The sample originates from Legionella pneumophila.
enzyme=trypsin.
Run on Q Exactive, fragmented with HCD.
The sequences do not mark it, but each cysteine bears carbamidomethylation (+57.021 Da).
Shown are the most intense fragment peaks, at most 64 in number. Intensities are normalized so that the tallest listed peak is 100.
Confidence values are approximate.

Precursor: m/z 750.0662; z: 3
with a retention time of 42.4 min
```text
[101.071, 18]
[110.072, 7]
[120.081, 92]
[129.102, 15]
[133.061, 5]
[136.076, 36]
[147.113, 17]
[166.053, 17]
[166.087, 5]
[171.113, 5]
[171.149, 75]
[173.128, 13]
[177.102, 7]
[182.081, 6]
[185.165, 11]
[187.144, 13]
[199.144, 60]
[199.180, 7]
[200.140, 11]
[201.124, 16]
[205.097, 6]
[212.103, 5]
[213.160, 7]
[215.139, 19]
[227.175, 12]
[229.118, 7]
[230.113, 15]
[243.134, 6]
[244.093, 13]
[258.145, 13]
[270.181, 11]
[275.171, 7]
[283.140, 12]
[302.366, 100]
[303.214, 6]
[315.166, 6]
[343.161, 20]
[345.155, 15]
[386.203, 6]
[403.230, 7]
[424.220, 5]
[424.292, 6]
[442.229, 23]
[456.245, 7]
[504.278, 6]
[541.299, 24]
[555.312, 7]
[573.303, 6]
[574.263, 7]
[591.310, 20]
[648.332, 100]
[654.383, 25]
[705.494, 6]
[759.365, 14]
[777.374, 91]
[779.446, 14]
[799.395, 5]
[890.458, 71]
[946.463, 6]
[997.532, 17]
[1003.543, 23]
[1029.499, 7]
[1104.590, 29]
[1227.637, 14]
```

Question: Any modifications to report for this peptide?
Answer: No modification to report.

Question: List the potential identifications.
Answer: VVAGDVITQNFTIIEGSTQQK (confident)

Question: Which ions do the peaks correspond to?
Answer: 101.071 (imm. Q) | 120.081 (imm. F) | 129.102 (y1-H2O) | 147.113 (y1) | 171.113 (internal VA) | 171.149 (a2) | 185.165 (internal VI-CO) | 187.144 (internal IT-CO) | 199.144 (b2) | 199.180 (internal II-CO) | 212.103 (internal TQ-H2O) | 213.160 (internal VI) | 215.139 (internal IT) | 227.175 (internal II) | 230.113 (internal TQ) | 243.134 (internal IE) | 244.093 (internal AGD) | 258.145 (y2-NH3) | 270.181 (b3) | 275.171 (y2) | 343.161 (internal VAGD) | 386.203 (y3-NH3) | 403.230 (y3) | 424.220 (b5-H2O) | 442.229 (b5) | 504.278 (y4) | 541.299 (b6) | 573.303 (y5-H2O) | 591.310 (y5) | 648.332 (y6) | 654.383 (b7) | 759.365 (y7-H2O) | 777.374 (y7) | 890.458 (y8) | 997.532 (b10) | 1003.543 (y9) | 1104.590 (y10) | 1227.637 (b12-H2O)

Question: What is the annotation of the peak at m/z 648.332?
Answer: That peak, m/z 648.332, is y6: the last 6 residues (GSTQQK), charge 1+.

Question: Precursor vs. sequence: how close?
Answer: Calculation gives m/z 750.0655, hence an error of +0.9 ppm.

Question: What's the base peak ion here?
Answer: That's y6 at m/z 648.332, in other words the last 6 residues (GSTQQK), charge 1+.